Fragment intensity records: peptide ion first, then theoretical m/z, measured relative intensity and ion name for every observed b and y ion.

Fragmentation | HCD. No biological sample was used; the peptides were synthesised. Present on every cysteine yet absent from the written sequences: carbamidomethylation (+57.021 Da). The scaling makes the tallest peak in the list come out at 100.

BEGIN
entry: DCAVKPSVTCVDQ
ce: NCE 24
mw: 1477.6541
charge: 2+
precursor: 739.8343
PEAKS
262.10 100 = y2
147.08 53 = y1
347.10 52 = b3
1217.57 52 = b11
446.17 45 = b4
905.40 33 = y8
857.42 32 = b8
1033.50 29 = y9
1332.59 28 = b12
958.47 23 = b9
1118.50 21 = b10
276.06 20 = b2
622.25 20 = y5
361.17 19 = y3
521.20 17 = y4
666.80 14 = b12^2
1203.60 10 = y11
1132.57 8 = y10
559.75 7 = b10^2
609.29 7 = b11^2
574.27 6 = b5
479.74 3 = b9^2
721.32 3 = y6
758.35 3 = b7
END

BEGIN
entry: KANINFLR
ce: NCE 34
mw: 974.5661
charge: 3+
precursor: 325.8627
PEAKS
175.12 100 = y1
288.20 62 = y2
314.18 39 = b3
435.27 34 = y3
200.14 14 = b2
427.27 11 = b4
549.31 10 = y4
218.14 2 = y3^2
541.31 1 = b5
END

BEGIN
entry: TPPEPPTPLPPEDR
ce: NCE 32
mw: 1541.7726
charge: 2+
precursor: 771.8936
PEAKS
559.80 100 = y10^2
1118.58 67 = y10
721.37 63 = y13^2
1344.68 44 = y12
199.11 23 = b2
613.29 20 = y5
823.43 18 = y7
425.20 16 = b4
1021.53 15 = y9
296.16 13 = b3
175.12 7 = y1
290.15 7 = y2
1247.63 5 = y11
924.48 4 = y8
412.22 3 = y7^2
672.84 3 = y12^2
930.49 3 = b9
511.27 2 = y9^2
516.24 2 = y4
522.26 2 = b5
462.74 1 = y8^2
619.31 1 = b6
720.36 1 = b7
726.38 1 = y6
END

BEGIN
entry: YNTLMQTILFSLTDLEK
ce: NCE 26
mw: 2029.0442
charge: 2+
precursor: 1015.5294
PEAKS
1065.58 100 = y9
952.50 77 = y8
805.43 65 = y7
379.16 58 = b3
1279.71 56 = y11
1407.77 45 = y12
278.11 42 = b2
1178.67 32 = y10
1538.81 29 = y13
492.25 21 = b4
718.40 18 = y6
504.27 16 = y4
605.31 16 = y5
623.29 14 = b5
751.34 13 = b6
965.48 11 = b8
147.11 7 = y1
276.16 6 = y2
852.39 6 = b7
389.24 5 = y3
1078.56 5 = b9
END

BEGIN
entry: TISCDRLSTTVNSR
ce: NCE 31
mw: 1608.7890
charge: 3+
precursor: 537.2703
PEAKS
698.34 100 = y12^2
215.14 5 = b2
654.82 4 = y11^2
517.29 3 = y9^2
754.88 3 = y13^2
574.80 2 = y10^2
475.26 1 = y4
576.31 1 = y5
764.39 1 = y7
END

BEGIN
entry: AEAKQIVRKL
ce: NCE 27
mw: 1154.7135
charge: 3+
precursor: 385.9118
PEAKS
478.32 100 = y8^2
542.85 42 = y9^2
756.51 27 = y6
201.09 24 = b2
515.37 24 = y4
442.81 22 = y7^2
628.45 20 = y5
416.30 11 = y3
378.76 6 = y6^2
528.28 6 = b5
512.82 5 = b9^2
132.10 2 = y1
260.20 2 = y2
272.12 2 = b3
400.22 2 = b4
641.36 2 = b6
258.19 1 = y4^2
314.73 1 = y5^2
END